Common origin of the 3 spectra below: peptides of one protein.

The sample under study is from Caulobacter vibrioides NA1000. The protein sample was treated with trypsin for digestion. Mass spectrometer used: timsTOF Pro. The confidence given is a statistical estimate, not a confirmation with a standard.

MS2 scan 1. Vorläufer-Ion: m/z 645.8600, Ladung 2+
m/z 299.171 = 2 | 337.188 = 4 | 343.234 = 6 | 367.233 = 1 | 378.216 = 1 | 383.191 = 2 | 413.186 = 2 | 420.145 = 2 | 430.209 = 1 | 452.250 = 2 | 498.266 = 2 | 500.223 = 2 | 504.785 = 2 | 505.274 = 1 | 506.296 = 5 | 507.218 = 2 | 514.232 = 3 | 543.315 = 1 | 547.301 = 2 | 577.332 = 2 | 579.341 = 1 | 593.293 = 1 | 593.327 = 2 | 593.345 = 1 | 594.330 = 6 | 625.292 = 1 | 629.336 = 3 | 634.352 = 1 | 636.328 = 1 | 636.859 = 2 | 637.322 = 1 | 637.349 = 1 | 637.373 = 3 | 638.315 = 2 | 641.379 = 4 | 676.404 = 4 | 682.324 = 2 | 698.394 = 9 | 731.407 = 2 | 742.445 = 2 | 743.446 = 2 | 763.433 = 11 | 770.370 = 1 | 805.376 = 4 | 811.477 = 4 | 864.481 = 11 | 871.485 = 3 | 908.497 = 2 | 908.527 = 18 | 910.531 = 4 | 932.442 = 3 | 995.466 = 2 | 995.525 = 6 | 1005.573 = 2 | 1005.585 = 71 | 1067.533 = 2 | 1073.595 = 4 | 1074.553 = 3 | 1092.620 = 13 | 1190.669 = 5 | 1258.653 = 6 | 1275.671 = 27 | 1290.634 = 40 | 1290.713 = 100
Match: TPSPPIGPALGQR
Confidence: almost certain
Assignments:
| m/z | ion |
|---|---|
| 641.38 | y6 |
| 698.39 | y7 |
| 811.48 | y8 |
| 908.53 | y9 |
| 1005.59 | y10 |
| 1092.62 | y11 |
| 383.19 | b4 |
| 593.33 | b6 |
| 636.86 | parent-H2O++ |
| 637.35 | parent-NH3++ |
| 1290.71 | parent |
| 299.17 | int(LGQ) |

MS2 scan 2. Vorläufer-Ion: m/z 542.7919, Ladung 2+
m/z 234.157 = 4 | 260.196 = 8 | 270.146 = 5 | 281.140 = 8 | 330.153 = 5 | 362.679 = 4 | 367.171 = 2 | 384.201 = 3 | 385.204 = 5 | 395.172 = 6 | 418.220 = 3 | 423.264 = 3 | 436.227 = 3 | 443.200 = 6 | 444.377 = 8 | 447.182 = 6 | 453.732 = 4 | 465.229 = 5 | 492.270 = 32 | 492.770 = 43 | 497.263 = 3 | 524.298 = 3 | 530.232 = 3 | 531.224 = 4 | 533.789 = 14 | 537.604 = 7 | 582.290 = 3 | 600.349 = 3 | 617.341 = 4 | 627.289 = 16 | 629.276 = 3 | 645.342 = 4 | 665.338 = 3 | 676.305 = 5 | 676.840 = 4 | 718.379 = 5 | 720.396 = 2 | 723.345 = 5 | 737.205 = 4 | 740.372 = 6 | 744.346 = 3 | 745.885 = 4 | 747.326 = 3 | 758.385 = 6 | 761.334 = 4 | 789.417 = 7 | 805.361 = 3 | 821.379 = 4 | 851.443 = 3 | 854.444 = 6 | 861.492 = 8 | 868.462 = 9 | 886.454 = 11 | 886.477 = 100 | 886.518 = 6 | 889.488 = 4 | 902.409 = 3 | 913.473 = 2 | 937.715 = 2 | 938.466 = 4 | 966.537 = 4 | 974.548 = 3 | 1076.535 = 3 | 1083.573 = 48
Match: TPPATH[Carbamidomethyl]YLK
Confidence: highly likely
Assignments:
| m/z | ion |
|---|---|
| 260.20 | y2 |
| 423.26 | y3 |
| 617.34 | y4 |
| 718.38 | y5 |
| 789.42 | y6 |
| 886.48 | y7 |
| 492.27 | y8++ |
| 938.47 | b8 |
| 868.46 | y7-H2O |
| 533.79 | parent-H2O++ |
| 270.15 | int(PAT) |
| 367.17 | int(ATH[Carbamidomethyl]) |
| 530.23 | int(ATH[Carbamidomethyl]Y) |
| 627.29 | int(PATH[Carbamidomethyl]Y) |
| 740.37 | int(PATH[Carbamidomethyl]YL) |

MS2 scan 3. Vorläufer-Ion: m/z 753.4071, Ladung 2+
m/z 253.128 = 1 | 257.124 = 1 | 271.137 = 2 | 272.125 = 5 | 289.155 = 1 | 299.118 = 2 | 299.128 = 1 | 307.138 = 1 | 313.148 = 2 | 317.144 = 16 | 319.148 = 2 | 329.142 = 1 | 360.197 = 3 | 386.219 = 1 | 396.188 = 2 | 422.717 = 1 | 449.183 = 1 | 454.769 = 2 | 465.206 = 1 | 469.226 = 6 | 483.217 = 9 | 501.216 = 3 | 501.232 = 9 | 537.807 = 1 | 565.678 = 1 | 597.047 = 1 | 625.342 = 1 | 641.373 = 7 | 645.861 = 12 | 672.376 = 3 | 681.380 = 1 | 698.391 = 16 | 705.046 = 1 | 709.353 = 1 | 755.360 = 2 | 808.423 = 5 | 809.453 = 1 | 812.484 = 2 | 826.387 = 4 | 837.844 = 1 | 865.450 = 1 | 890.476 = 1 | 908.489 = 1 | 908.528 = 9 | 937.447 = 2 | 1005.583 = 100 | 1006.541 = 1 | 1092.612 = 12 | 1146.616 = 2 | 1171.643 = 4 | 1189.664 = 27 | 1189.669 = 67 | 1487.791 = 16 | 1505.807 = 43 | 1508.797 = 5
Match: GSATPSPPIGPALGQR
Confidence: almost certain
Assignments:
| m/z | ion |
|---|---|
| 360.20 | y3 |
| 641.37 | y6 |
| 698.39 | y7 |
| 908.53 | y9 |
| 454.77 | y9++ |
| 1005.58 | y10 |
| 1092.61 | y11 |
| 1189.67 | y12 |
| 645.86 | y13++ |
| 681.38 | y14++ |
| 317.14 | b4 |
| 501.23 | b6 |
| 808.42 | b9 |
| 865.45 | b10 |
| 1146.62 | b13 |
| 537.81 | y11-H2O++ |
| 1171.64 | y12-H2O |
| 672.38 | y14-H2O++ |
| 396.19 | b5-H2O |
| 483.22 | b6-H2O |
| 1505.81 | parent |

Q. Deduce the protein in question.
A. Large ribosomal subunit protein uL11 (rplK, B8H0P4).

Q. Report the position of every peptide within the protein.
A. GSATPSPPIGPALGQR (16-31), TPSPPIGPALGQR (19-31), TPPATHYLK (73-81).

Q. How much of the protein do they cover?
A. They cover 25 of 143 residues (17%).